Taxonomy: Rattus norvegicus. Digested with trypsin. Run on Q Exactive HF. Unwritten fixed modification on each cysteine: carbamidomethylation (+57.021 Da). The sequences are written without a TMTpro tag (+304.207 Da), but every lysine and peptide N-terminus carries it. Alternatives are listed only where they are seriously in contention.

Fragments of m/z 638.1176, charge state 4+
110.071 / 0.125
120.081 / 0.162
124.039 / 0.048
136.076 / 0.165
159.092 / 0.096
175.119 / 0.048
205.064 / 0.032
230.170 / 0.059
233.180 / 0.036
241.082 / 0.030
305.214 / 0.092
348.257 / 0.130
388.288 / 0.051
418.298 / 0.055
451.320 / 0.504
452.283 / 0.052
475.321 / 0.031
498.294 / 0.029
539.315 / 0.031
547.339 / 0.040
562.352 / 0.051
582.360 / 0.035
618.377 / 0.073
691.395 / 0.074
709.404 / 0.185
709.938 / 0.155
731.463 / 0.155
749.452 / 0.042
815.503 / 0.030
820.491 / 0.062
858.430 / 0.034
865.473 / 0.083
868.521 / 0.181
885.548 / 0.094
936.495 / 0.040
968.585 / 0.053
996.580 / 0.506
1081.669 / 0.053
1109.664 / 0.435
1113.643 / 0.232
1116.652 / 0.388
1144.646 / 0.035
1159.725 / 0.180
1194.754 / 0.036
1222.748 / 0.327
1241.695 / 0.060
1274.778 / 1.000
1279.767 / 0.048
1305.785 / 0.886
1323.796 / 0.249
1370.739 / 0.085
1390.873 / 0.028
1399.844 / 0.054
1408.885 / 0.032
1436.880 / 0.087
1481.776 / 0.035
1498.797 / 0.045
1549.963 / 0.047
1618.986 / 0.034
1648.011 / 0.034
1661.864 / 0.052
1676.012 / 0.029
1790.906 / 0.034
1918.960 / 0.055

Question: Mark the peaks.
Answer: y1 at 451.320, y3 at 709.404, b1 at 418.298, b2 at 547.339, b3 at 618.377, b4 at 731.463, b5 at 868.521, b6 at 996.580, b7 at 1109.664, b8 at 1222.748, b9 at 1323.796, b10 at 1436.880, b11 at 1549.963, y2-H2O at 562.352, y3-H2O at 691.395, y6-CH4SO at 936.495, b9-H2O at 1305.785, b10-H2O²⁺ at 709.938, b12-H2O at 1618.986, b13-H2O at 1676.012, a6 at 968.585, a7 at 1081.669, a8 at 1194.754, a10 at 1408.885, GM[Oxidation] internal at 205.064, imm. H at 110.071, tag ion at 305.214

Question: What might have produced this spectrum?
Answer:
  LEALHQILTLLSGM[Oxidation]EEK, probability 99%

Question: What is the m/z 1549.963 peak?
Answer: The peak at m/z 1549.963 is b11: the first 11 residues (LEALHQILTLL), charge 1+.

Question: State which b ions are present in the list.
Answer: b1, b2, b3, b4, b5, b6, b7, b8, b9, b10 and b11.

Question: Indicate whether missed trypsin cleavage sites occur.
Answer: No, none.